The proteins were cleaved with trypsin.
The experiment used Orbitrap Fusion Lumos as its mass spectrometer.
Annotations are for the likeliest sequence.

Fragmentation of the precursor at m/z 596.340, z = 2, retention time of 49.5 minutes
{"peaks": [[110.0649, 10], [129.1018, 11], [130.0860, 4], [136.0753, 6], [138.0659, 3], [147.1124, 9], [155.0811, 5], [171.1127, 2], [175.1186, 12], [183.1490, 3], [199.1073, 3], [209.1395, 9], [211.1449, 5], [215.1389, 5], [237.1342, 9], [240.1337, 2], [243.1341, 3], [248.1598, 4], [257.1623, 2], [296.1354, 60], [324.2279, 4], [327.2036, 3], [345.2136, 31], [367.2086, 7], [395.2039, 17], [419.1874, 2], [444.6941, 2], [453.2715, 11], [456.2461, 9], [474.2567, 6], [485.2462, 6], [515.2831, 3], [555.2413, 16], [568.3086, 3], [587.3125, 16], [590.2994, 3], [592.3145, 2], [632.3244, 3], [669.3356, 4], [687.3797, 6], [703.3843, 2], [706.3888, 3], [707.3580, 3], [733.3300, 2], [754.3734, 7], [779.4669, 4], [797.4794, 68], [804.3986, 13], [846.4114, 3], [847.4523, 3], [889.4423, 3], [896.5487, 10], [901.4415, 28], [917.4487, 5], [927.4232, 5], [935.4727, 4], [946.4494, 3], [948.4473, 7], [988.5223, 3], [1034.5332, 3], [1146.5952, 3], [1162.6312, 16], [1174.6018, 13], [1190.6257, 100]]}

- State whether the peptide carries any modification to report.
  No modification to report.

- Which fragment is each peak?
  147.1124 [y1 +K]; 248.1598 [y2 +T]; 345.2136 [y3 +P]; 474.2567 [y4 +E]; 797.4794 [y7 +PII]; 896.5487 [y8 +V]; 296.1354 [b3 +SAH]; 395.2039 [b4 +V]; 847.4523 [b8]; 129.1018 [y1-H2O]; 130.0860 [y1-NH3]; 327.2036 [y3-H2O]; 456.2461 [y4-H2O]; 779.4669 [y7-H2O]; 367.2086 [a4]; 324.2279 [int. PII]; 453.2715 [int. PIIE]

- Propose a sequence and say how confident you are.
  SAHVPIIEPTK
P(correct): 0.99

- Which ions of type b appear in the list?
  b3, b4 and b8.

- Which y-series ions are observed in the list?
  y1, y2, y3, y4, y7 and y8.